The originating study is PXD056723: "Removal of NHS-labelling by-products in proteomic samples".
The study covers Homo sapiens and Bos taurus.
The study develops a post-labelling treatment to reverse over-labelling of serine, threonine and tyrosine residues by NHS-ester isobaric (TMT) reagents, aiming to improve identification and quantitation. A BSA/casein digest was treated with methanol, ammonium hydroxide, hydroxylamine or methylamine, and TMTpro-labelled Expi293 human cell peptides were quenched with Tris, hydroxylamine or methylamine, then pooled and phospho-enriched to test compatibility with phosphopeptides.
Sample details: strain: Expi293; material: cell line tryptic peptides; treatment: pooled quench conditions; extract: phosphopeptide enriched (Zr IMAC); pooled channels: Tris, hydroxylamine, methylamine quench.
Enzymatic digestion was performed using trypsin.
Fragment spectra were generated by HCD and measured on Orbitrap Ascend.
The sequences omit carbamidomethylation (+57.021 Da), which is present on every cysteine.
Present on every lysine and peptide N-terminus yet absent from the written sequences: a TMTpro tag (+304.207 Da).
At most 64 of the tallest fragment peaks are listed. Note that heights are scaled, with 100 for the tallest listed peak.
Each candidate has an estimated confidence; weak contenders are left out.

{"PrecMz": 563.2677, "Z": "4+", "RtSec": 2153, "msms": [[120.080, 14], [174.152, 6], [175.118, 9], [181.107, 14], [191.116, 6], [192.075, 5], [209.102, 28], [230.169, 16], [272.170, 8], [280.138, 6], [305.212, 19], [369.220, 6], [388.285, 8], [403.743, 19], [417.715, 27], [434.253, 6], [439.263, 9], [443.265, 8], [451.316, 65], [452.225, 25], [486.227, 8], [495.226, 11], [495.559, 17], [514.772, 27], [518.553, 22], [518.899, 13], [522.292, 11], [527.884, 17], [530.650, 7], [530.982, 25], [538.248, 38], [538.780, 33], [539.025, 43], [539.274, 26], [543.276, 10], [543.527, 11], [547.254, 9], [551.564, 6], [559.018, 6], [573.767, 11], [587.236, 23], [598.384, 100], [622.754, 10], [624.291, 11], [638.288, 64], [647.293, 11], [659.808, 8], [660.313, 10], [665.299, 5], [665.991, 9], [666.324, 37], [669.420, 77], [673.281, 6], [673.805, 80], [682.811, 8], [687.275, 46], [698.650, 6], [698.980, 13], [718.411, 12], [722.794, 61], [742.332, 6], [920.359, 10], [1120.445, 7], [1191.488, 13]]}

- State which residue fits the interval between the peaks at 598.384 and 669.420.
  Gap: 71.036 | Match: alanine (A) | Residue mass: 71.037

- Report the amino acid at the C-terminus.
  Lysine (K).

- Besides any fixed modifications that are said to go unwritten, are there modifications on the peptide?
  Yes, this peptide carries phosphorylation on S5.

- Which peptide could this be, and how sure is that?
  EREDS(+79.97)GDAEAHAFK
ID confidence: 99%

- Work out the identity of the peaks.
  y1 (451.316); y2 (598.384); y3 (669.420); y4(2+) (403.743); y5(2+) (439.263); b1 (434.253); b4(2+) (417.715); b7(2+) (587.236); b8(2+) (622.754); b9(2+) (687.275); b10(2+) (722.794); b11(3+) (527.884); b12(3+) (551.564); b5-98(2+) (452.225); b7-98(2+) (538.248); b8-98(2+) (573.767); b9-98(2+) (638.288); b10-98(2+) (673.805); b11-98(2+) (742.332); internal AH-28 (181.107); internal AH (209.102); internal AHA (280.138); imm F (120.080); cleaved tag (305.212)